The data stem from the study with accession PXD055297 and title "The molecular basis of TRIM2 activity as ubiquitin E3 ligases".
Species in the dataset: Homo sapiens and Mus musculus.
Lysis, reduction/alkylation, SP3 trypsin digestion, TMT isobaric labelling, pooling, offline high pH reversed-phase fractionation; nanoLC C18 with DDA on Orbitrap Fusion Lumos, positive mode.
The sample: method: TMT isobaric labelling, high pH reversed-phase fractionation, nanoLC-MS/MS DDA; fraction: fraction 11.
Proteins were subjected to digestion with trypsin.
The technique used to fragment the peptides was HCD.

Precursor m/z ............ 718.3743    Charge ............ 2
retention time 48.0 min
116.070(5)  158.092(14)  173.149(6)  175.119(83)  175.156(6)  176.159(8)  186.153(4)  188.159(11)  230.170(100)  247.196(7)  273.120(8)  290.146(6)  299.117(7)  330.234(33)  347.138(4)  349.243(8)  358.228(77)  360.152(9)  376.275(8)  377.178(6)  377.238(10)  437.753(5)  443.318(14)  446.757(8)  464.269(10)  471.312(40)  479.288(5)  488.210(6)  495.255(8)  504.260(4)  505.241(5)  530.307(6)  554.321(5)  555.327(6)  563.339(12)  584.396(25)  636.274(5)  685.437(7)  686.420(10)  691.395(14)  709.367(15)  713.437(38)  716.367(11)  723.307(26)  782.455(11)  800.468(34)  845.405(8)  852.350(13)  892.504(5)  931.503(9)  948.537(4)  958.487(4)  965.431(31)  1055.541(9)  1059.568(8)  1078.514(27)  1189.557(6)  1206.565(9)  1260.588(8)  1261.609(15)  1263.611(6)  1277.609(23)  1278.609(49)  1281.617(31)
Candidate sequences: {"[TMT6plex]-QILESMQSDR": "very high"}
Modified residues: a TMT 6/10/11-plex tag on the N-terminus
Calculated monoisotopic mass: 1434.7340 Da
Share of listed intensity explained: 64%
Bonds covered: 9 of 9
Taxon: Mus musculus
Order not shown by the fragments: none
What each peak is:
116.070(5)[?]  158.092(14)[y1-NH3]  173.149(6)[?]  175.119(83)[y1]  175.156(6)[?]  176.159(8)[?]  186.153(4)[?]  188.159(11)[?]  230.170(100)[intact tag]  247.196(7)[?]  273.120(8)[y2-NH3]  290.146(6)[y2]  299.117(7)[?]  330.234(33)[a1]  347.138(4)[internal-SMQ]  349.243(8)[?]  358.228(77)[b1]  360.152(9)[y3-NH3]  376.275(8)[?]  377.178(6)[y3]  377.238(10)[?]  437.753(5)[?]  443.318(14)[a2]  446.757(8)[?]  464.269(10)[?]  471.312(40)[b2]  479.288(5)[?]  488.210(6)[y4-NH3]  495.255(8)[?]  504.260(4)[?]  505.241(5)[y4]  530.307(6)[?]  554.321(5)[?]  555.327(6)[?]  563.339(12)[?]  584.396(25)[b3]  636.274(5)[y5]  685.437(7)[?]  686.420(10)[?]  691.395(14)[?]  709.367(15)[precursor-H2O++]  713.437(38)[b4]  716.367(11)[?]  723.307(26)[y6]  782.455(11)[b5-H2O]  800.468(34)[b5]  845.405(8)[?]  852.350(13)[y7]  892.504(5)[?]  931.503(9)[b6]  948.537(4)[?]  958.487(4)[?]  965.431(31)[y8]  1055.541(9)[?]  1059.568(8)[b7]  1078.514(27)[y9]  1189.557(6)[?]  1206.565(9)[?]  1260.588(8)[?]  1261.609(15)[?]  1263.611(6)[?]  1277.609(23)[?]  1278.609(49)[?]  1281.617(31)[?]